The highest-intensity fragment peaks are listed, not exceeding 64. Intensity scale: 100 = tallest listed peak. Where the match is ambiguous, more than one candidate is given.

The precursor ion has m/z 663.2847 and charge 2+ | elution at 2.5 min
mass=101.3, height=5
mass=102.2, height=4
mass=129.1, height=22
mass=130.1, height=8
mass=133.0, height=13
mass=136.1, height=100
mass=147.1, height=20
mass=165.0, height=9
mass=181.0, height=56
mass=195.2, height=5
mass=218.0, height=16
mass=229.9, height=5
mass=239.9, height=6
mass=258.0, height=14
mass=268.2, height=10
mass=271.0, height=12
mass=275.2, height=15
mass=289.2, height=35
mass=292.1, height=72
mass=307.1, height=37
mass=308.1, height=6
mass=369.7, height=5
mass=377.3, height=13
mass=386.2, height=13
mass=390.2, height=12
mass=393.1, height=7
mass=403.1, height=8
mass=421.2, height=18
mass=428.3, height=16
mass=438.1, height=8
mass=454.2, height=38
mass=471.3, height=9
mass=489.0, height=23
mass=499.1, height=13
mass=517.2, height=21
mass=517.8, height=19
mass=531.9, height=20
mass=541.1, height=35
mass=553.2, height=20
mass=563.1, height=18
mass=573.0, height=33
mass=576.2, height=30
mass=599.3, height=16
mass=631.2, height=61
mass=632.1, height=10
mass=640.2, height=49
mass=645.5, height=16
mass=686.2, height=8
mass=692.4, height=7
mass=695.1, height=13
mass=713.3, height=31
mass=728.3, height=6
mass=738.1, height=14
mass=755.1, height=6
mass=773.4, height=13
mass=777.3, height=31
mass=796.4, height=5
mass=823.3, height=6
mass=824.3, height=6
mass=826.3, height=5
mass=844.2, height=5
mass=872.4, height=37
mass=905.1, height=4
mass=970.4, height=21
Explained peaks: {"y1 +K": 147.1, "y2 +C(+57.02)": 307.1, "y3 +M(+15.99)": 454.2, "y4 +V": 553.2, "y5 +S": 640.2, "y6 +H": 777.3, "y8(2+) +EQ": 517.8, "b2 +YQ": 292.1, "b3 +E": 421.2, "b5 +QH": 686.2, "b6 +S": 773.4, "b7 +V": 872.4, "y1-H2O": 129.1, "y2-H2O": 289.2, "b2-NH3": 275.2, "b3-H2O": 403.1, "a3": 393.1}
What it could be:
  YQEQHSVM(+15.99)C(+57.02)K (prob. 99%)
Modified residues: oxidation on M8 and carbamidomethylation on C9
Formula: C54H84N16O19S2
Share of listed intensity explained: 37%
Precursor neutral mass: 1324.555 Da
Residues the ladder does not order: Y1-Q2

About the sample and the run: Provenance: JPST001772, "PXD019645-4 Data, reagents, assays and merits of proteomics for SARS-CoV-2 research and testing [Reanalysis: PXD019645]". Enzyme: trypsin. MS/MS acquired on Orbitrap Fusion Lumos. MS2 resolution: low (0.5 m/z tolerance).